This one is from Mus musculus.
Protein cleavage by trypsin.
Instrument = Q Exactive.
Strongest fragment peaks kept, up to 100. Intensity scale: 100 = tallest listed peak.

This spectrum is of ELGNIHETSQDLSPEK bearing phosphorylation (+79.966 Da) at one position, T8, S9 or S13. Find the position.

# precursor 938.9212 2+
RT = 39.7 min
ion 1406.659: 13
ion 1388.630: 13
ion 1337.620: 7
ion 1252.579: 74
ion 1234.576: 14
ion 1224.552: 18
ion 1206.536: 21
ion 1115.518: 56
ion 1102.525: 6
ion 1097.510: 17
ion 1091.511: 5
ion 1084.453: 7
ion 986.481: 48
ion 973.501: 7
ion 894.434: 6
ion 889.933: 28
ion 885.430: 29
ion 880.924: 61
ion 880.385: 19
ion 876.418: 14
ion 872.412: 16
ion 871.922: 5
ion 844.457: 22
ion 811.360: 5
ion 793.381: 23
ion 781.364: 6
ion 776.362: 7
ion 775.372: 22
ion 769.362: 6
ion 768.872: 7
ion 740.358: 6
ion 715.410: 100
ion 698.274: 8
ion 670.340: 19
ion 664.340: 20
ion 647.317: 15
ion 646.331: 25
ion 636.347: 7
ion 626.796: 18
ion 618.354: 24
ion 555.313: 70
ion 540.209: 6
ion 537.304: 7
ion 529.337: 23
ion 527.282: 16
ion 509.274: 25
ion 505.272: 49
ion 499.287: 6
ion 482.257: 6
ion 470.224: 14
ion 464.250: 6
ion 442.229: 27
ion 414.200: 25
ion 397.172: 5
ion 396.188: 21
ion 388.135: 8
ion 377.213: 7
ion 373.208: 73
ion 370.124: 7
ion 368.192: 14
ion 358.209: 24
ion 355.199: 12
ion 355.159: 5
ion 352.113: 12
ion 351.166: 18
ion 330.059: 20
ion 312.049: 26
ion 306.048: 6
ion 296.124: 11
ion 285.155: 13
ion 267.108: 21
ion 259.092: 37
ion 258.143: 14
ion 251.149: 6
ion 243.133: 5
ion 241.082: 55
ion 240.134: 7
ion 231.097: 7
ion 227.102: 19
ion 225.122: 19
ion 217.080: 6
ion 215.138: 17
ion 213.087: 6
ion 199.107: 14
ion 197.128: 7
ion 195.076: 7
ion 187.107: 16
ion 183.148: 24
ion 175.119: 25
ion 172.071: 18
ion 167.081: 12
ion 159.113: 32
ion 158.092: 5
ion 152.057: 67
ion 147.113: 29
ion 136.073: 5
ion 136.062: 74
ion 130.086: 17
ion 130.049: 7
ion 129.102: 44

The modified residue is S13: ELGNIHETSQDLS(+79.97)PEK. With the modification on S13 there is a fit to y4 at 540.209, b11 at 1224.552 and b12 at 1337.620; with it on S9 there is not. On the basis of b8 at 894.434, b11 at 1224.552 and b12 at 1337.620, the site that fits is S13, not T8.

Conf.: 0.99
Labelled peaks: 129.102 [y1-H2O], 130.086 [y1-NH3], 147.113 [y1], 172.071 [int. GN], 199.107 [int. PE-CO], 213.087 [int. ET-H2O], 215.138 [a2], 225.122 [b2-H2O], 227.102 [int. PE], 231.097 [int. ET], 243.133 [b2], 251.149 [int. IH], 258.143 [y2-H2O], 267.108 [int. HE], 285.155 [int. LGN], 355.199 [y3-H2O], 373.208 [y3], 396.188 [b4-H2O], 397.172 [b4-NH3], 414.200 [b4], 442.229 [y4-H3PO4], 499.287 [a5], 509.274 [b5-H2O], 527.282 [b5], 540.209 [y4], 555.313 [y5-H3PO4], 626.796 [y11-H3PO4++], 636.347 [a6], 646.331 [b6-H2O], 647.317 [b6-NH3], 664.340 [b6], 670.340 [y6-H3PO4], 740.358 [y13-H3PO4++], 768.872 [y14-H3PO4++], 775.372 [b7-H2O], 776.362 [b7-NH3], 793.381 [b7], 876.418 [b8-H2O], 885.430 [y8-H3PO4], 889.933 [prec-H3PO4++], 894.434 [b8], 986.481 [y9-H3PO4], 1084.453 [y9], 1091.511 [b10-H2O], 1115.518 [y10-H3PO4], 1206.536 [b11-H2O], 1224.552 [b11], 1252.579 [y11-H3PO4], 1337.620 [b12], 1406.659 [b13-H3PO4]